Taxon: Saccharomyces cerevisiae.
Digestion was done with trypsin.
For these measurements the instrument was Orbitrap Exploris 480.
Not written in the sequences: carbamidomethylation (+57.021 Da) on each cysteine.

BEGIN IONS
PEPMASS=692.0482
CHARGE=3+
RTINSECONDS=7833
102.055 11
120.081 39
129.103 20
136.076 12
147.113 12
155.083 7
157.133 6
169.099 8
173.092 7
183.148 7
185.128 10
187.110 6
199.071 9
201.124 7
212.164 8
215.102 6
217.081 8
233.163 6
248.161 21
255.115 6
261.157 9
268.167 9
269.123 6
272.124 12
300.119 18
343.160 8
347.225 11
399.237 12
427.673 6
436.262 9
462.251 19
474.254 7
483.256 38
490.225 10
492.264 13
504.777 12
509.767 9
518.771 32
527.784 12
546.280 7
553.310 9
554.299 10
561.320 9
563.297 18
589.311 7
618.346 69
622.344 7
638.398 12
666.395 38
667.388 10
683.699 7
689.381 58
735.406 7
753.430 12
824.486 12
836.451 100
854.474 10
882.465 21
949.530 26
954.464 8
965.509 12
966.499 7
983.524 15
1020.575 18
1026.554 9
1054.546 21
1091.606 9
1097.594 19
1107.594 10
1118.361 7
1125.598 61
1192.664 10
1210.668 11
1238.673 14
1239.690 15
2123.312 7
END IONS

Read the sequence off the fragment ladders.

Neutral precursor mass: 2073.123 Da, from m/z 692.0482 at charge 3+.

y series, read from the C-terminus, starting from water plus a proton (19.018):
y1 147.113: +128.095 = K
y2 248.161: +101.048 = T
y3 347.225: +99.064 = V
y4 462.251: +115.026 = D
y5 561.320: +99.069 = V
y6 618.346: +57.026 = G
y7 689.381: +71.035 = A
y8 836.451: +147.070 = F
y9 949.530: +113.079 = L/I
y10 1020.575: +71.045 = A
y11 1091.606: +71.031 = A
y12 1192.664: +101.058 = T
The whole peptide (MH+) lies 881.47 above the last y ion, matching an unresolved gap

b series, N-terminal end first, starting from the mass of a proton (1.007):
b? 399.237: +398.230 = an unresolved gap
b? 553.310: +154.073 = a gap that could be G + P
b? 666.395: +113.085 = L/I
b? 753.430: +87.035 = S
b? 882.465: +129.035 = E
b? 983.524: +101.059 = T
b? 1054.546: +71.022 = A
b? 1125.598: +71.052 = A
b? 1238.673: +113.075 = L/I

The steps fix [gap 398.230][gap 154.073]LSETAALFAGVDVTK, where a mass stands for residues that they leave open. Leu and Ile weigh the same, so both are written L.

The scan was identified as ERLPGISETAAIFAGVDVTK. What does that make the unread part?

- ERL: calculated 398.228, observed 398.230
- PG: calculated 154.074, observed 154.073
Calculated mass 2073.111 Da; observed 2073.123 Da.

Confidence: high
Fragment ions: 102.055 (a1); 120.081 (F immonium); 129.103 (y1-H2O); 147.113 (y1); 155.083 (int. PG); 157.133 (int. AI-CO); 173.092 (int. TA); 185.128 (int. AI); 187.110 (int. VD-CO); 199.071 (int. SE-H2O); 201.124 (int. IS); 215.102 (int. VD); 217.081 (int. SE); 248.161 (y2); 268.167 (int. LPG); 269.123 (b2-NH3); 272.124 (int. GVD); 343.160 (int. AGVD); 347.225 (y3); 399.237 (b3); 462.251 (y4); 483.256 (b9-H2O²⁺); 492.264 (b9²⁺); 518.771 (b10-H2O²⁺); 527.784 (b10²⁺); 553.310 (b5); 554.299 (b11-H2O²⁺); 561.320 (y5); 563.297 (b11²⁺); 618.346 (y6); 638.398 (a6); 666.395 (b6); 689.381 (y7); 735.406 (b7-H2O); 753.430 (b7); 836.451 (y8); 854.474 (a8); 882.465 (b8); 949.530 (y9); 965.509 (b9-H2O); 966.499 (b9-NH3); 983.524 (b9); 1020.575 (y10); 1026.554 (a10); 1054.546 (b10); 1091.606 (y11); 1097.594 (a11); 1107.594 (b11-H2O); 1125.598 (b11); 1192.664 (y12); 1238.673 (b12)